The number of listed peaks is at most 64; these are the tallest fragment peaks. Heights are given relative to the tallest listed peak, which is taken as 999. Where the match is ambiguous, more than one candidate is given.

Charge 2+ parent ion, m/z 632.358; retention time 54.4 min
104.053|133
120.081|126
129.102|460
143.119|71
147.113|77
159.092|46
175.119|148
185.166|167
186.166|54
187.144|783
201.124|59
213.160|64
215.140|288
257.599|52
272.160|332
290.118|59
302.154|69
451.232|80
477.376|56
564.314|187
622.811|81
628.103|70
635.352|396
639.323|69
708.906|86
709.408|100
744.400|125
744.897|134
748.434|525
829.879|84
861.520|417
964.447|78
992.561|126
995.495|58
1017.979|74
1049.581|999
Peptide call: TLGMLIALFER
ID confidence: 90%
Modified residues: none
Bonds covered: 8 of 10
Source protein: Glucose-6-phosphate isomerase (pgi, B2UNS2)
Order taken from the database: T1-L2, F9-E10
Annotated peaks:
mz,ion
1049.58,y9
187.14,a2
748.43,y6
861.52,y7
635.35,y5
272.16,b3
215.14,b2
564.31,y4
175.12,y1
104.05,M immonium
120.08,F immonium
992.56,y8
451.23,y3
302.15,int LGM

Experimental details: Species of origin: Akkermansia muciniphila ATCC BAA-835. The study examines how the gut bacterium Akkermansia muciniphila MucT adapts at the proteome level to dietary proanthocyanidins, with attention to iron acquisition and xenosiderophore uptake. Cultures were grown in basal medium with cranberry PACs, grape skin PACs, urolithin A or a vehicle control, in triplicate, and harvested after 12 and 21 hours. Experimental condition: strain: MucT (ATCC BAA-835); material: cells; medium: basal medium; treatment: vehicle control; time: 21 h. The proteins underwent trypsin digestion. For these measurements the instrument was Orbitrap Exploris 480 and fragmentation was done by HCD.